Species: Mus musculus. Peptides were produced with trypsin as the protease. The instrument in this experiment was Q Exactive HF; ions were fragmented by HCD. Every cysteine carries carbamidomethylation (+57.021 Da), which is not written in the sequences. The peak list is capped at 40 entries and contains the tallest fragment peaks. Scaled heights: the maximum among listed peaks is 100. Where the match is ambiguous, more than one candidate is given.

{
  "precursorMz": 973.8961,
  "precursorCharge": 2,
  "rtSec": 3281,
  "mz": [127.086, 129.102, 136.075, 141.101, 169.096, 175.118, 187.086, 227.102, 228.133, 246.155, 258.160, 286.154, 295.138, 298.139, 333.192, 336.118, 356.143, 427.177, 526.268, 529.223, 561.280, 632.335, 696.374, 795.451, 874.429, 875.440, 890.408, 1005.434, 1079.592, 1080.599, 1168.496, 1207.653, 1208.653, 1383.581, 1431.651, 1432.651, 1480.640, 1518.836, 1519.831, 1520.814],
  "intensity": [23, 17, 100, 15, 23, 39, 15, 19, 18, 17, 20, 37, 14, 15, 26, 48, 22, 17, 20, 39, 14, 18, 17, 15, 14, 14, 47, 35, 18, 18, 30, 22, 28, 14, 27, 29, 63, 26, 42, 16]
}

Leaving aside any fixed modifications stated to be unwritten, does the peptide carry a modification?
Yes. The peptide carries the following: deamidation on N9.

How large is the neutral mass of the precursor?
1945.778 Da, the result of (m/z minus 1.00728) times 2.

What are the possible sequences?
DGYMPSQYN[+0.9840]SQNWEAR, confident, 98%

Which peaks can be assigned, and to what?
136.08 (Y immonium); 1480.64 (y12); 336.12 (b3); 890.41 (y7); 175.12 (y1); 1005.43 (y8); 1168.50 (y9); 246.16 (y2); 561.28 (y4); 1383.58 (y11)

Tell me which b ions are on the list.
b3.

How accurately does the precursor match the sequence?
Error in ppm: -6.4 (calculated m/z 973.9023).